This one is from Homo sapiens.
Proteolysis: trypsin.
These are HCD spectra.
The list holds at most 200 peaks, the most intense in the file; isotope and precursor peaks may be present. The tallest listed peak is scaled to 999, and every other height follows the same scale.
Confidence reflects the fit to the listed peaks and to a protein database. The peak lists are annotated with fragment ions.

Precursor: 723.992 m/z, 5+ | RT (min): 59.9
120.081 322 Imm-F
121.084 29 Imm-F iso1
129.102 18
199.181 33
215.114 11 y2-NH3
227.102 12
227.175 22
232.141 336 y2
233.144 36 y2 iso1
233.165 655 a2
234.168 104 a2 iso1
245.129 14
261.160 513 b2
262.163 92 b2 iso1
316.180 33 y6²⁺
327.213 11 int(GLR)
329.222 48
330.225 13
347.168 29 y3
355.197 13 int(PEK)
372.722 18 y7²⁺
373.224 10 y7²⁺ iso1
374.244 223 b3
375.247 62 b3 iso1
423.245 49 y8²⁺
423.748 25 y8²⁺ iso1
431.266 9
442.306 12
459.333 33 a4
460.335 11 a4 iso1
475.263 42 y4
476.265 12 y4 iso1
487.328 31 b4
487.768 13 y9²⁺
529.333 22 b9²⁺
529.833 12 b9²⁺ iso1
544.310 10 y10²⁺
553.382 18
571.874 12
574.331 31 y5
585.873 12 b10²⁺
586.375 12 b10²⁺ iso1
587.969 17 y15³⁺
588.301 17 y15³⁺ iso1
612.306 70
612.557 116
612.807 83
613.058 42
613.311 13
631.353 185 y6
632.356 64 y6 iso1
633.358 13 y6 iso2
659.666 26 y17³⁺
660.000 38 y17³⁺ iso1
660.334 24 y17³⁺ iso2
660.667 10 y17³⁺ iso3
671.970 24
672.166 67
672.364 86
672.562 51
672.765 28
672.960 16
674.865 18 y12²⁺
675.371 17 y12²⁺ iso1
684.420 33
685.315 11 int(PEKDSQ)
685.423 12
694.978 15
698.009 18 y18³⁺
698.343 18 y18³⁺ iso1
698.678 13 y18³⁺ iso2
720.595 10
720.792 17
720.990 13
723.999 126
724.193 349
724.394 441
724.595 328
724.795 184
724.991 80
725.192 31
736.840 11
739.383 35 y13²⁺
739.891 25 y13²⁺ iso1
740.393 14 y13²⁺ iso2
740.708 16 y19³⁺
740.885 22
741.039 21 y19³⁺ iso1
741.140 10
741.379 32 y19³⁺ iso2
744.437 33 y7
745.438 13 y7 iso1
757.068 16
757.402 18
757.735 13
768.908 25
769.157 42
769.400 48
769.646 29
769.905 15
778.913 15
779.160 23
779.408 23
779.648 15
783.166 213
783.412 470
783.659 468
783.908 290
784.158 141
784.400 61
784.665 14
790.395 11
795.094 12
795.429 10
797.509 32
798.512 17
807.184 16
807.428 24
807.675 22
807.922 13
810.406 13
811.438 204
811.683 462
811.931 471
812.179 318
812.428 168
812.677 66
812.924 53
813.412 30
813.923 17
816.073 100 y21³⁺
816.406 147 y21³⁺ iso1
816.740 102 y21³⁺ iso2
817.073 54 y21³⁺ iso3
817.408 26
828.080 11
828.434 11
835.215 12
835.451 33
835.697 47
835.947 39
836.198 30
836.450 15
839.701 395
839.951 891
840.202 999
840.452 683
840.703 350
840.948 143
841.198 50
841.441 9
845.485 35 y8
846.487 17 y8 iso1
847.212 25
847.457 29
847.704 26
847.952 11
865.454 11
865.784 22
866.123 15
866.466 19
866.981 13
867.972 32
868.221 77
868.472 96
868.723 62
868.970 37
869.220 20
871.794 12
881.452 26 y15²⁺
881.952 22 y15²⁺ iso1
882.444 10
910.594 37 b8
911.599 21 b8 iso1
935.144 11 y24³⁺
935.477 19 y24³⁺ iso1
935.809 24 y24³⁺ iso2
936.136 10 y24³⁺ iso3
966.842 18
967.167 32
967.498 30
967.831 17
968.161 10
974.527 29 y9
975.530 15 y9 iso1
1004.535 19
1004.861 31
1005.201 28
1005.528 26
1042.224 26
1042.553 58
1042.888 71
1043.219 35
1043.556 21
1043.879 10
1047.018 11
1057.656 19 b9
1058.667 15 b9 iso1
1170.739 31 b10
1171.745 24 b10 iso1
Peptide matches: {"FLLLGLRPFIPEKDSQHFENFLETIGVKDGR": "99%"}
PTMs: none
Theoretical neutral mass: 3614.9249 Da
Intensity explained: 28%
Bond coverage: 22 of 30
From protein: Cerebral cavernous malformations 2 protein (CCM2, Q9BSQ5)
Location: 348-378
Organism: Homo sapiens
Neutral mass: 3614.924 Da
Residues the ladder does not order: F1-L2, G5-R7, P11-E12, S15-Q16, H17-F18, N20-F21, G30-R31